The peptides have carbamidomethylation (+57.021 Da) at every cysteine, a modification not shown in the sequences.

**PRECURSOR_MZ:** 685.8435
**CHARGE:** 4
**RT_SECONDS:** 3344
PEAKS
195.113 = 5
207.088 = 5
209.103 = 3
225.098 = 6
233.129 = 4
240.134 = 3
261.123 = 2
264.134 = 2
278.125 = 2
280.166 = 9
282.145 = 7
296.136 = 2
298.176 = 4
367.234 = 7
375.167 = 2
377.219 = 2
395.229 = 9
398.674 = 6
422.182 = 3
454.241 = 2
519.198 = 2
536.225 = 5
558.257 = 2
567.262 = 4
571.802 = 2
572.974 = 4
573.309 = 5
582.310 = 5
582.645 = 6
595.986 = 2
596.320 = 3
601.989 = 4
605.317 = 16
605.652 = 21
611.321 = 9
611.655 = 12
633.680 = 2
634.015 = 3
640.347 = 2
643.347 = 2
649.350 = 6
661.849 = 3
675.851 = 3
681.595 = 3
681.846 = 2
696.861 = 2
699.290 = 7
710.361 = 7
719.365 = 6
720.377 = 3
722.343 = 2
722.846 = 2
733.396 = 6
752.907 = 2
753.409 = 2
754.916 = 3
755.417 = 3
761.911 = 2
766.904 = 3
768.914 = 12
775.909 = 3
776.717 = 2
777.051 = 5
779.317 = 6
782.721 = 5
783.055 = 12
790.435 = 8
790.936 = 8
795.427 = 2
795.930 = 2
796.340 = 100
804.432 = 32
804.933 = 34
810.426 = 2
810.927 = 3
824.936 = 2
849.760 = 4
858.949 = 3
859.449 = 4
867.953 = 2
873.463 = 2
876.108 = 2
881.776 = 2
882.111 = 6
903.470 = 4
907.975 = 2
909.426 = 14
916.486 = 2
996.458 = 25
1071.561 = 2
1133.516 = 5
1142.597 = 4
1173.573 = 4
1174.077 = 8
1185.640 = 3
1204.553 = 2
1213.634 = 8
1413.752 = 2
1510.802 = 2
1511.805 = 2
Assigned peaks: y3+ +SCR 422.182, y4+ +N 536.225, y5+ +Y 699.290, y6+ +P 796.340, y6++ 398.674, y7+ +I 909.426, y8+ +S 996.458, y9+ +H 1133.516, y9++ 567.262, y10+ +A 1204.553, y13++ +PAA 722.343, y22++ 1173.573, y22+++ 782.721, y25+++ +PSL 881.776, b2+ +PP 195.113, b3+ +S 282.145, b4+ +L 395.229, b13++ 649.350, b15++ +PA 733.396, b16++ +A 768.914, b17++ +A 804.432, b18+++ +H 582.310, b19++ +S 916.486, b19+++ 611.321, y4-NH3+ 519.198, y6-NH3+ 779.317, y9-H2O++ 558.257, b3-H2O+ 264.134, b4-H2O+ 377.219, b13-H2O++ 640.347, b17-H2O++ 795.427, a4+ 367.234, precursor-NH3++++ 681.595, internal-HS-H2O 207.088, internal-AH 209.103, internal-HS 225.098, internal-PY-CO 233.129, internal-PAA 240.134, internal-PY 261.123, internal-AHS-H2O 278.125, internal-PSL-H2O 280.166, internal-AHS 296.136, internal-PSL 298.176, internal-PYN 375.167, internal-PAER 454.241, b18+++ isotope 582.645, b19+++ isotope 611.655, precursor-NH3++++ isotope 681.846, y13++ isotope 722.846, y22+++ isotope 783.055, b17-H2O++ isotope 795.930, b17++ isotope 804.933, y25+++ isotope 882.111, y22++ isotope 1174.077
Peptide call: PPSLPAERPGPPTPAAAHSIPYNSCR
Certainty: 0.99
Also possible: none in contention
Mods: only the fixed ones
Calculated monoisotopic mass: 2739.3551 Da
Intensity explained: 71%
Bond coverage: 14 of 25
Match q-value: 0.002
From protein: Mitochondrial antiviral-signaling protein (MAVS, Q7Z434)
Residues: 109-134
Taxon: Homo sapiens
Precursor neutral mass: 2739.345 Da
Specificity: one end was not made by the enzyme
Residues the ladder does not order: P5-T13, P14-A15, S24-R26

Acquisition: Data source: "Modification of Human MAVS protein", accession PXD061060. The sample analysed here came from Homo sapiens. The study maps succination sites on the human MAVS protein. MAVS was expressed in HEK293 cells, immunoprecipitated, gel-purified and digested with trypsin for LC-MS/MS identification of modified residues. The sample: strain: HEK293; material: immunoprecipitated MAVS protein gel band; genotype: MAVS overexpression (plasmid transfection); time: 24 h after transfection; extract: MAVS immunoprecipitation, in-gel trypsin digest. Digest: trypsin. Spectra were recorded on Orbitrap Exploris 480 using HCD fragmentation.